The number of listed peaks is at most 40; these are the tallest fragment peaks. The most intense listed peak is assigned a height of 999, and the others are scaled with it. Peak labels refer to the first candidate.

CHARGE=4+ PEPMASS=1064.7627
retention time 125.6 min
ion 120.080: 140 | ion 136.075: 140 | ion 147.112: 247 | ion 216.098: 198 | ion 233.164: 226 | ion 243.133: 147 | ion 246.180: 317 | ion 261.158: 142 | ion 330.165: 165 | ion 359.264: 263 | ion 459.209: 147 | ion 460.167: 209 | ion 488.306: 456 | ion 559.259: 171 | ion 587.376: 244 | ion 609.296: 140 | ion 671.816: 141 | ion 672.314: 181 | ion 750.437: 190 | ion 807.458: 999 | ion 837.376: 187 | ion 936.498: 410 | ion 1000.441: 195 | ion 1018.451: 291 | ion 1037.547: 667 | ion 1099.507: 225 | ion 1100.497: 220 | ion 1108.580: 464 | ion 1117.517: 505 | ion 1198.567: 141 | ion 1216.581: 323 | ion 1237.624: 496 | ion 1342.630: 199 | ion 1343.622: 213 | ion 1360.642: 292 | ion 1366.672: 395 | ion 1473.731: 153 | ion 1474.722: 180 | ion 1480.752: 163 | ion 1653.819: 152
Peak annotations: 147.112: y1, 246.180: y2, 359.264: y3, 488.306: y4, 587.376: y5, 750.437: y6, 807.458: y7, 936.498: y8, 1037.547: y9, 1108.580: y10, 1237.624: y11, 1366.672: y12, 1653.819: y15, 1342.630: y24++, 261.158: b2, 1018.451: b9, 1117.517: b10, 1216.581: b11, 1360.642: b13, 1473.731: b14, 837.376: b8-H2O, 1000.441: b9-H2O, 1099.507: b10-H2O, 1198.567: b11-H2O, 233.164: a2, 216.098: internal SQ, 243.133: internal EL, 330.165: internal ISE, 459.209: internal SELE, 460.167: internal SQED, 120.080: immonium F, 136.075: immonium Y, 1474.722: b14 isotope
Hits:
1. FLGEGSYTYVVSGLVSQEDISELESSLEEATEGYVEIVK, probability 99%
Chemical formula: C189H291N41O70
Calculated mass: 4255.0471 Da
Error: -6.0 ppm
Backbone bonds with an ion: 20 of 38
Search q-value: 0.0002
Neutral mass: 4255.022 Da

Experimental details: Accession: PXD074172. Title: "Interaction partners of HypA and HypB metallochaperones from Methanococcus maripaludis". Origin (species): Methanococcus maripaludis. Digestion protease: trypsin. These spectra were measured on Orbitrap Fusion Lumos.